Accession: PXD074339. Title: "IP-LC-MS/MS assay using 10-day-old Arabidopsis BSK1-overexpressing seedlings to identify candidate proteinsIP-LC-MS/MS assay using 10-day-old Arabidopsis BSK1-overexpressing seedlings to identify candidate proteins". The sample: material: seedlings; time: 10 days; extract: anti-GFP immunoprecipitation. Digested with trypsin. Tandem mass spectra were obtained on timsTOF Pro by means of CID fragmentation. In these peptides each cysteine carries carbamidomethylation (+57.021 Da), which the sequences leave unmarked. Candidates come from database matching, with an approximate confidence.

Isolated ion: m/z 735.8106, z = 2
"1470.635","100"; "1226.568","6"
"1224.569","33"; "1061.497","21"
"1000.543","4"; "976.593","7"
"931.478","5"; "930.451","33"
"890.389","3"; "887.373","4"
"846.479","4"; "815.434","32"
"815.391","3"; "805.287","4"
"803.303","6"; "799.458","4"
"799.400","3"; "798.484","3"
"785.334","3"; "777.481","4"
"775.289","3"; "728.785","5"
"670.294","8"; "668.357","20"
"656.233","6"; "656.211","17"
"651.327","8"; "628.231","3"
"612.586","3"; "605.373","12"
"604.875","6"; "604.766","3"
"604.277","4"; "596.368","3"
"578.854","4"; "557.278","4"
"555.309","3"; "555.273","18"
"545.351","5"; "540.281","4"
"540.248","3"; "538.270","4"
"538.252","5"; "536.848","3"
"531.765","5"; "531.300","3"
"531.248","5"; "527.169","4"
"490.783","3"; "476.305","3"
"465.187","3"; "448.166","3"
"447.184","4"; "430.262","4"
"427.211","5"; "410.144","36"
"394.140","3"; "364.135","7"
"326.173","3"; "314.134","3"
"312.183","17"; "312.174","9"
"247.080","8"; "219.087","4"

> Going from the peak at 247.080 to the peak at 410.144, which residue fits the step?
The spacing of 163.064 matches tyrosine (Y), whose residue mass is 163.063.

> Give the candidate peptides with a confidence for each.
1. MDYMDFIQDHR (0.99)

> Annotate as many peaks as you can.
a2 219.087, b2 247.080, y2 312.174, y5-NH3^2+ 326.173, b3 410.144, y3 427.211, y8^2+ 531.248, y4-NH3 538.252, y4 555.273, y9-NH3^2+ 604.277, y5-NH3 651.327, b5 656.211, y5 668.357, y10^2+ 670.294, y6 815.434, y7 930.451, y8 1061.497, y9 1224.569, p 1470.635

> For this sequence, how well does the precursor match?
The calculated m/z is 735.8107, so the error is -0.1 ppm.

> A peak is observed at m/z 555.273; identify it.
The signal at m/z 555.273 corresponds to y4, namely the last 4 residues (QDHR), charge 1+.